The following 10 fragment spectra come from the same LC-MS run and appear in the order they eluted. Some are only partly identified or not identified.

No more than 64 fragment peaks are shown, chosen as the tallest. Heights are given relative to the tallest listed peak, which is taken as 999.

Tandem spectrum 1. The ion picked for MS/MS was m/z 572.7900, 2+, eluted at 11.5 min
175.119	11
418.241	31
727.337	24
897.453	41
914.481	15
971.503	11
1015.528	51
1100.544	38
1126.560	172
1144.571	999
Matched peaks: 175.12 = y1; 418.24 = y4; 914.48 = y8; 1015.53 = y9; 727.34 = b6; 897.45 = y8-NH3; 1144.57 = parent
Ranking:
- ETPRQDGVSR, fairly high, 90%
Elemental formula: C45H77N17O18; Precursor error: +1.9 ppm; Stretches of unproven order: P3-D6, G7-S9

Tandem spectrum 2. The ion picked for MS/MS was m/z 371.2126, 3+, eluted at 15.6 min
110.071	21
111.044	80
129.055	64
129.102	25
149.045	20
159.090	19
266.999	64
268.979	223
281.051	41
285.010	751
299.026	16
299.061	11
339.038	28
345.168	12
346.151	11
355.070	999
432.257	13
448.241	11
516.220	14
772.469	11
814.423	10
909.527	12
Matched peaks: 432.26 = y3; 772.47 = y6; 909.53 = y7; 110.07 = immonium H
Ranking:
- TTHNIIEKR, fairly high, 90%
Elemental formula: C47H82N16O15; Precursor error: +1.3 ppm; Stretches of unproven order: N4-I6, E7-R9

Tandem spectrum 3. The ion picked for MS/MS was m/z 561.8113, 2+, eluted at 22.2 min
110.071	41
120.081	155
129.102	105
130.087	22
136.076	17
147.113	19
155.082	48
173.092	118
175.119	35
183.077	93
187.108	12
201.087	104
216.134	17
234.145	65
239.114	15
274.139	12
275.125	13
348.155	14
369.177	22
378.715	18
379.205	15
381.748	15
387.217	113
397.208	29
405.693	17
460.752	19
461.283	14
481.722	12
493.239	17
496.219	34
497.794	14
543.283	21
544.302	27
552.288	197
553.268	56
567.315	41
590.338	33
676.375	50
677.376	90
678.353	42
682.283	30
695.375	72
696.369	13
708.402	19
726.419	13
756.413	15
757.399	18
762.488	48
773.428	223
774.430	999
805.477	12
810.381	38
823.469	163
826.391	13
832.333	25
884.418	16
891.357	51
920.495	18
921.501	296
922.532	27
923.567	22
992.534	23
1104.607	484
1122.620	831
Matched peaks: 147.11 = y1; 234.15 = y2; 397.21 = y3; 567.32 = y5; 695.38 = y6; 823.47 = y7; 922.53 = y8; 201.09 = b2; 726.42 = b7; 129.10 = y1-H2O; 130.09 = y1-NH3; 216.13 = y2-H2O; 678.35 = y6-NH3; 183.08 = b2-H2O; 708.40 = b7-H2O; 173.09 = a2; 1122.62 = parent; 136.08 = immonium Y
Ranking:
- EAVKQGIYSK, high, 99%
Elemental formula: C50H83N13O16; Precursor error: -0.0 ppm; Stretches of unproven order: E1-A2, G6-I7
Apparently also in the isolation window: EAFPSQGTKR/2 at m/z 560.79, with 175.12 = y1; 348.16 = b3; 461.28 = y4; 676.38 = y6; 773.43 = y7; 920.50 = y8

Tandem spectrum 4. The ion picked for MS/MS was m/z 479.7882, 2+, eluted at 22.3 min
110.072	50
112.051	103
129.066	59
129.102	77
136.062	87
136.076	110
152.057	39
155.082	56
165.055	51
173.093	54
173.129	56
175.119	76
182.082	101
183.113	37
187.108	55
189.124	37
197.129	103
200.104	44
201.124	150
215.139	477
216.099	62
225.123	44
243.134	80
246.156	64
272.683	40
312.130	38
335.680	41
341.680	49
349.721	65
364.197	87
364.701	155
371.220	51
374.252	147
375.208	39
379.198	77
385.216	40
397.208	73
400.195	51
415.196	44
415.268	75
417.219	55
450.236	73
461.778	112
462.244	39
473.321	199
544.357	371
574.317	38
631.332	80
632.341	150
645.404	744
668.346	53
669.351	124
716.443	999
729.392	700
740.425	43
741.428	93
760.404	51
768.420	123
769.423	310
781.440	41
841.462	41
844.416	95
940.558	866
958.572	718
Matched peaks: 175.12 = y1; 246.16 = y2; 374.25 = y3; 473.32 = y4; 544.36 = y5; 272.68 = y5^2+; 645.40 = y6; 716.44 = y7; 415.27 = y8^2+; 243.13 = b2; 349.72 = y7-H2O^2+; 225.12 = b2-H2O; 397.21 = b4-H2O; 215.14 = a2; 958.57 = parent
Ranking:
- ELATAVKAR, high, 99%
Elemental formula: C41H75N13O13; Precursor error: +1.2 ppm; Stretches of unproven order: none

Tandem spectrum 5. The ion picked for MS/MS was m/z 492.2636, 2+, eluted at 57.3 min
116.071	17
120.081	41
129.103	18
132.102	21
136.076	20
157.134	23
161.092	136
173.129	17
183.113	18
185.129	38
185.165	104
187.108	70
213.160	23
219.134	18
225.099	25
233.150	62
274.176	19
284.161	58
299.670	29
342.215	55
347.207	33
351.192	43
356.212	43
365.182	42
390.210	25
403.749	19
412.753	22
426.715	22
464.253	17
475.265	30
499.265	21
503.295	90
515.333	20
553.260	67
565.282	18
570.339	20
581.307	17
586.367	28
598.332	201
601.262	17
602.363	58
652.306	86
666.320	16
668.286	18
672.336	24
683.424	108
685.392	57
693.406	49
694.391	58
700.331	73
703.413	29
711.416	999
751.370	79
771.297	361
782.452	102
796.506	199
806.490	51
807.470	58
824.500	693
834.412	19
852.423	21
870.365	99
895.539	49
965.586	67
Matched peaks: 132.10 = y1; 233.15 = y2; 225.10 = b2; 652.31 = b6; 751.37 = b7; 852.42 = b8; 426.72 = b8^2+; 834.41 = b8-H2O
Ranking:
- SHLGQEVTL, medium, 65%
- something else, very low, 35%

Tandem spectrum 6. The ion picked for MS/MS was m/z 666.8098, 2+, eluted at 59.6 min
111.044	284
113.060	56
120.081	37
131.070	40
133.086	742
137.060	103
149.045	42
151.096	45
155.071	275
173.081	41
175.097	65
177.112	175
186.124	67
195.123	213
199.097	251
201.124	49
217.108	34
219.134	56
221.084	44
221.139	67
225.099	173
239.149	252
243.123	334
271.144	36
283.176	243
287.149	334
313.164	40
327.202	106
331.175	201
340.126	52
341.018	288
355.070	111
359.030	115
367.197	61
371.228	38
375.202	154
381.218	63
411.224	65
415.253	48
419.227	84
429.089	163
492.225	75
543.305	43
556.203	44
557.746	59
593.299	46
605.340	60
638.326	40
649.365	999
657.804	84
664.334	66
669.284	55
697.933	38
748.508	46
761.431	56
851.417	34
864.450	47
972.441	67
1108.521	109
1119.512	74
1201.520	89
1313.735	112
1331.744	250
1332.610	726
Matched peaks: 219.13 = y2; 593.30 = y5; 664.33 = y6; 864.45 = y8; 1108.52 = y10; 225.10 = b2; 340.13 = b3; 556.20 = b5; 669.28 = b6; 492.23 = b9^2+; 557.75 = b10^2+; 1201.52 = b11; 201.12 = y2-H2O; 657.80 = parent-H2O^2+; 1332.61 = parent
Ranking:
- SHDESIAKDMSL, fairly high, 90%
Elemental formula: C54H89N15O22S; Precursor error: +1.7 ppm; Stretches of unproven order: S1-H2, K8-D9

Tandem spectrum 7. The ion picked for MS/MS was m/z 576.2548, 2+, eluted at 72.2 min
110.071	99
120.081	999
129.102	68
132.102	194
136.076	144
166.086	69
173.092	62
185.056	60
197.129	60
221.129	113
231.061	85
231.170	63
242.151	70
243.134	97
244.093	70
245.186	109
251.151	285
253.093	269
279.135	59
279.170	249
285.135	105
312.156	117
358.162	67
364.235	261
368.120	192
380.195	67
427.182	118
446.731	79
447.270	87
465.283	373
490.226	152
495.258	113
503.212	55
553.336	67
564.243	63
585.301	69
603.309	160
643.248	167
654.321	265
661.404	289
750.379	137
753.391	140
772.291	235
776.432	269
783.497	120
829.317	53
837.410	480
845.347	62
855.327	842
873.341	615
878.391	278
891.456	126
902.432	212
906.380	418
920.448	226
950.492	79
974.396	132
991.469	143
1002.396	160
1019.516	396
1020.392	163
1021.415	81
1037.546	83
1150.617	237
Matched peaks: 132.10 = y1; 279.17 = y2; 285.14 = b2; 643.25 = b5; 772.29 = b6; 873.34 = b7; 855.33 = b7-H2O; 1002.40 = b8-H2O; 845.35 = a7; 110.07 = immonium H; 120.08 = immonium F
Ranking:
- FHDNEETFL, high, 99%
Elemental formula: C52H70N12O18; Precursor error: +1.7 ppm; Stretches of unproven order: F1-H2, D3-E5
Apparently also in the isolation window: DHDPVDKIVL/2 at m/z 575.81, with 231.17 = y2; 253.09 = b2; 368.12 = b3; 564.24 = b5; 783.50 = y7; 920.45 = b8; 1019.52 = b9

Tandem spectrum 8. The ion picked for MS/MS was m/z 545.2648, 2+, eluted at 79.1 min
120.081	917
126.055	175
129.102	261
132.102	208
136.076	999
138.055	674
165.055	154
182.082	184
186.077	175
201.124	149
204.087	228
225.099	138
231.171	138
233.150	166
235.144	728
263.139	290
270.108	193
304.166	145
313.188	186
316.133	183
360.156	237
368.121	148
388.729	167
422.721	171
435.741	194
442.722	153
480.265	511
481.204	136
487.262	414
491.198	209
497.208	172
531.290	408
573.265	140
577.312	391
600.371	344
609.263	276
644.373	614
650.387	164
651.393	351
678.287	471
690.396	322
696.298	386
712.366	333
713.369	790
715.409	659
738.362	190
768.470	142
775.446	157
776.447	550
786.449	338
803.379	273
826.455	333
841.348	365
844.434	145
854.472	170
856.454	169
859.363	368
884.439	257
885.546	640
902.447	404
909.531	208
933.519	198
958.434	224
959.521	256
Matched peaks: 132.10 = y1; 231.17 = y2; 368.12 = b3; 481.20 = b4; 609.26 = b5; 696.30 = b6; 859.36 = b7; 958.43 = b8; 678.29 = b6-H2O; 841.35 = b7-H2O; 225.10 = a2; 136.08 = immonium Y
Ranking:
- DHDLQSYVL, high, 99%
Elemental formula: C48H72N12O17; Precursor error: +1.1 ppm; Stretches of unproven order: D1-D3

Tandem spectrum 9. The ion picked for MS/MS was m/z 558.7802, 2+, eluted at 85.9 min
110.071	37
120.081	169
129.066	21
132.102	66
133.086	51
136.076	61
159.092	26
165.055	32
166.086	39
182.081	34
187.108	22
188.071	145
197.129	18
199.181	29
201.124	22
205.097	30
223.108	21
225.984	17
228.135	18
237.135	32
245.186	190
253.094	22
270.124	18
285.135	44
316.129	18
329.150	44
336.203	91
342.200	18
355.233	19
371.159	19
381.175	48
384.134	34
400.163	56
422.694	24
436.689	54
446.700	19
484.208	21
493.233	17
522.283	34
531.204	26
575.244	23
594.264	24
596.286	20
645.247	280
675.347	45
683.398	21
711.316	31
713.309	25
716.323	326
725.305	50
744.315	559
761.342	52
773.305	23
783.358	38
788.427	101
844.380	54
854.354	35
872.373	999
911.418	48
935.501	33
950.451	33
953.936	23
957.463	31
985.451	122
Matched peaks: 132.10 = y1; 245.19 = y2; 285.14 = b2; 400.16 = b3; 531.20 = b4; 645.25 = b6; 744.32 = b7; 872.37 = b8; 436.69 = b8^2+; 985.45 = b9; 493.23 = b9^2+; 355.23 = y3-H2O; 716.32 = a7; 844.38 = a8; 957.46 = a9; 228.14 = VQ internal; 253.09 = HD internal; 384.13 = HDM internal; 110.07 = immonium H; 120.08 = immonium F
Ranking:
- FHDMGGVQLI, high, 99%
Elemental formula: C50H77N13O14S; Precursor error: +2.2 ppm; Stretches of unproven order: F1-H2

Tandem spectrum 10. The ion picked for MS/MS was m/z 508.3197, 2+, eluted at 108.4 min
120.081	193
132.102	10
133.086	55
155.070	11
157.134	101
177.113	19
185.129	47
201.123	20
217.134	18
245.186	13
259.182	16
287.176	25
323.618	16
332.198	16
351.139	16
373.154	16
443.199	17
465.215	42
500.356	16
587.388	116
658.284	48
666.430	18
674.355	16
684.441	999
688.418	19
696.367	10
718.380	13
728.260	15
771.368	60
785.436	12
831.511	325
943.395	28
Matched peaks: 132.10 = y1; 245.19 = y2; 500.36 = y4; 587.39 = y5; 684.44 = y6; 831.51 = y7; 185.13 = b2; 332.20 = b3; 666.43 = y6-H2O; 157.13 = a2; 120.08 = immonium F
Ranking:
- ALFPSVRIL, high, 99%
Elemental formula: C49H82N12O11; Precursor error: +2.2 ppm; Stretches of unproven order: A1-L2, V6-R7

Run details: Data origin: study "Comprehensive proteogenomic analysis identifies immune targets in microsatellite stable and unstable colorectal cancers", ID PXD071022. Organism of origin: Homo sapiens. Digestion enzyme: none used. Instrument of acquisition: Orbitrap Ascend.